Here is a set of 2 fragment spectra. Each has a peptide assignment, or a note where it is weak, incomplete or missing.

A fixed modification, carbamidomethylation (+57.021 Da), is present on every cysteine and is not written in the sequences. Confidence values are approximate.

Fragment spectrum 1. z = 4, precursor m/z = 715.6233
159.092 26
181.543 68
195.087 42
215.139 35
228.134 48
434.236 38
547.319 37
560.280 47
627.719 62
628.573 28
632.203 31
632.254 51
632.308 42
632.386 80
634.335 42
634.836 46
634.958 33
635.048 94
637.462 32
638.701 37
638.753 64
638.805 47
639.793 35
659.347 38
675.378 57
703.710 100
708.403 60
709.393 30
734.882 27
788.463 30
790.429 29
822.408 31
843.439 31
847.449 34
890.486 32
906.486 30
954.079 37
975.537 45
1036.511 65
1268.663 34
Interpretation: KKEVNQDILENTSSVEQELQITTGR
Probability correct: 60%
What each peak is: y4 (434.236); y5 (547.319); y6 (675.378); y7 (788.463); b15++ (843.439); b18++ (1036.511); b6-H2O (709.393)

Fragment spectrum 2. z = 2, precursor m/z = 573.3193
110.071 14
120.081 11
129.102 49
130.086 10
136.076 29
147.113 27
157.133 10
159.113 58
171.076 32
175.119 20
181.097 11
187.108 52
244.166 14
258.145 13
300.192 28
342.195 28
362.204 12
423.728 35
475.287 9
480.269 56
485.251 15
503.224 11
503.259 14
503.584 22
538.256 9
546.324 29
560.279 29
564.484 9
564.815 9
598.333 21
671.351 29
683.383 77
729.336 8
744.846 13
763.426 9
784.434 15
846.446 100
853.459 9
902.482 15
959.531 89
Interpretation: SVIYHALSQK
Probability correct: 99%
Taxon: Homo sapiens
What each peak is: y1 (147.113); y3 (362.204); y4 (475.287); y5 (546.324); y6 (683.383); y6++ (342.195); y7 (846.446); y7++ (423.728); y8 (959.531); y8++ (480.269); b2 (187.108); b3 (300.192); b6 (671.351); b7 (784.434); y1-H2O (129.102); y1-NH3 (130.086); y2-NH3 (258.145); b8-H2O (853.459); a2 (159.113); internal IYHA (485.251); immonium H (110.071); immonium Y (136.076)

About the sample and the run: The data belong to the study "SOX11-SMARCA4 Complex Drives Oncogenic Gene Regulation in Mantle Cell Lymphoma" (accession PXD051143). The sample was obtained from Homo sapiens. Experimental condition: strain: JVM2; material: nuclear protein extract; genotype: BioID2 only (control); treatment: doxycycline 0.1 ug/mL and biotin 50 uM; time: 24 h; extract: streptavidin pull-down of biotinylated proteins. The proteins were cleaved with trypsin. Data were collected with HCD fragmentation on Orbitrap Fusion Lumos.